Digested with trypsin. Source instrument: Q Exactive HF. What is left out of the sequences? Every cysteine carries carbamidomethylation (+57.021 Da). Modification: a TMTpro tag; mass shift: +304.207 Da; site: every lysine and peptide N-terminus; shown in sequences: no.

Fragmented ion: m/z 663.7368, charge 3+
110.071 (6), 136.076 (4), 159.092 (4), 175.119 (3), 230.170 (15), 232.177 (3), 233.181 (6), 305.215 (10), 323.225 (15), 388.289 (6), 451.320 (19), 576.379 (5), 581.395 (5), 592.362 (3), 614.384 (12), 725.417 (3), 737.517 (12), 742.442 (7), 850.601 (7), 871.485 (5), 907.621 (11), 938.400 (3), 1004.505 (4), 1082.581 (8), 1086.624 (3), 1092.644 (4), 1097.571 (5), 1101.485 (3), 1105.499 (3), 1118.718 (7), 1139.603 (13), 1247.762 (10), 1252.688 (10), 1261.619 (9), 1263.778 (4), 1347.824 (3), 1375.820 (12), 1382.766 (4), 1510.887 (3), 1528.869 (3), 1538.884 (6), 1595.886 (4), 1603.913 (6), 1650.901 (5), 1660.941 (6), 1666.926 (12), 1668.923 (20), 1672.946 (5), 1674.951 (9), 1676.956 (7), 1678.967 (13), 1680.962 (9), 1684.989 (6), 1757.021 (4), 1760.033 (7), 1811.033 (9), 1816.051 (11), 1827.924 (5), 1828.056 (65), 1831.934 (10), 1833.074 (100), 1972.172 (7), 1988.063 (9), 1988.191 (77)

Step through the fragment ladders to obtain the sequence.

The precursor ion (m/z 663.7368, charge 3+) has a neutral mass of 1988.189 Da.

y fragments, read from the C-terminus, starting with one water and one proton (19.018):
y1 451.320: +432.302 = K(+304.21)
y2 614.384: +163.064 = Y
y3 742.442: +128.058 = Q
y4 871.485: +129.043 = E
y6 1082.581: +211.096 = a gap that may be N + P (this step gives no order)
y7 1139.603: +57.022 = G
y8 1252.688: +113.085 = L/I
Taking the last y ion from MH+ leaves 736.51 = K(+304.21) with the terminal +304.21

The b ions, taken from the N-terminus, build up from a proton (1.007):
b1 737.517: +736.510 = K(+304.21) with the terminal +304.21
b2 850.601: +113.084 = L/I
b3 907.621: +57.020 = G
b5 1118.718: +211.097 = a gap that may be N + P (this step gives no order)
b6 1247.762: +129.044 = E
b7 1375.820: +128.058 = Q
b8 1538.884: +163.064 = Y
Taking water and the last b ion from MH+ leaves 432.30 = K(+304.21)

That gives KLG<gap 211.097>EQYK; these steps do not settle the rest. Any L could be I.

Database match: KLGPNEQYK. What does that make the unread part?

PN accounts for the 211.097 gap (calc. 211.096).
Whole peptide: calculated 1988.188 Da, measured 1988.189.

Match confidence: near certain
Fragment assignments:
m/z 451.32: y1
m/z 1139.60: y7
m/z 614.38: y2
m/z 1375.82: b7
m/z 737.52: b1
m/z 907.62: b3
m/z 305.22: whole tag
m/z 1252.69: y8
m/z 1247.76: b6
m/z 1082.58: y6
m/z 742.44: y3
m/z 850.60: b2
m/z 1118.72: b5
m/z 1538.88: b8
m/z 871.49: y4
m/z 136.08: immonium Y
m/z 1510.89: a8
m/z 725.42: y3-NH3
m/z 1347.82: a7